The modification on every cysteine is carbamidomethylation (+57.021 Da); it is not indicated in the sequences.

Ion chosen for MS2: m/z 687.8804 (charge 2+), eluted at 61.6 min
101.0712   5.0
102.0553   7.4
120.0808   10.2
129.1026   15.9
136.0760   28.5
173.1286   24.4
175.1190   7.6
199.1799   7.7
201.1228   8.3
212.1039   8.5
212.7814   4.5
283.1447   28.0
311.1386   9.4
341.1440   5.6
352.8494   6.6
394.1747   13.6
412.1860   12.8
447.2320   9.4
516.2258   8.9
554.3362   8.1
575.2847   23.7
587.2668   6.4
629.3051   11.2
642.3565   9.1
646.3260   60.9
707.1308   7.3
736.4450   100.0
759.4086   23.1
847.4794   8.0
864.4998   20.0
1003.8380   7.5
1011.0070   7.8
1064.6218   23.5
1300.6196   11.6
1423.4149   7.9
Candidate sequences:
* YFTVQPHTLIR: confident, 99%
Formula: C65H99N17O16 | Theoretical neutral mass: 1373.7456 Da | Precursor error: +0.5 ppm | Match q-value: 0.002 | Source protein: Male fertility factor kl5 (kl-5, Q5LJN5)
Marked peaks:
101.0712   5.0 imm(Q)
102.0553   7.4 none
120.0808   10.2 imm(F)
129.1026   15.9 none
136.0760   28.5 imm(Y)
173.1286   24.4 internal TV-CO
175.1190   7.6 y1
199.1799   7.7 none
201.1228   8.3 internal TV
212.1039   8.5 none
212.7814   4.5 none
283.1447   28.0 a2
311.1386   9.4 b2
341.1440   5.6 none
352.8494   6.6 none
394.1747   13.6 b3-H2O
412.1860   12.8 b3
447.2320   9.4 none
516.2258   8.9 none
554.3362   8.1 none
575.2847   23.7 none
587.2668   6.4 none
629.3051   11.2 none
642.3565   9.1 none
646.3260   60.9 none
707.1308   7.3 none
736.4450   100.0 y6
759.4086   23.1 none
847.4794   8.0 y7-NH3
864.4998   20.0 y7
1003.8380   7.5 none
1011.0070   7.8 none
1064.6218   23.5 y9
1300.6196   11.6 none
1423.4149   7.9 none

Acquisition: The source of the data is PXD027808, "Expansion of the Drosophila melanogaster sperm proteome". Taxon: Drosophila melanogaster. Sample conditions: strain: w1118; material: sperm from seminal vesicles; time: 7 days old; medium: cornmeal medium. The sample was digested using trypsin. The instrument was Q Exactive.